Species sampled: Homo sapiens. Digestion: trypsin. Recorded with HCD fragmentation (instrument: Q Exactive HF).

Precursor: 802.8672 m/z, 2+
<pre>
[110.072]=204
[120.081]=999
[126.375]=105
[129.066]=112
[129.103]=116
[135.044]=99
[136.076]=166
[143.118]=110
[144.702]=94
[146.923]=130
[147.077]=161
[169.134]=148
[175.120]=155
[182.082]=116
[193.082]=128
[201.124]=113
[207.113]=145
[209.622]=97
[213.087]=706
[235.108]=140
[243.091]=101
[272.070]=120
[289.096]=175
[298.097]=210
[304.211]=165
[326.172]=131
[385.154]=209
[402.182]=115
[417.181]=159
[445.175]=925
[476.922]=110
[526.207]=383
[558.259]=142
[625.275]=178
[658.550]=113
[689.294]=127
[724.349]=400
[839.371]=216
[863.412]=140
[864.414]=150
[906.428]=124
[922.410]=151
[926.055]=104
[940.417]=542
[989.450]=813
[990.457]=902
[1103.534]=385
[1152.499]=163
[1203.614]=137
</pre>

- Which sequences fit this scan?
  * C[+57.0215]HVEVVDTPDIFSS (confidence 0.99)

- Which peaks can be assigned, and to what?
  * 193.082 = y2
* 298.097 = b2
* 526.207 = b4
* 625.275 = b5
* 724.349 = b6
* 839.371 = b7
* 940.417 = b8
* 1152.499 = b10
* 922.410 = b8-18
* 326.172 = internal-PDI
* 110.072 = H immonium
* 120.081 = F immonium

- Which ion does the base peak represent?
  m/z 120.081 is F immonium: the immonium ion of phenylalanine.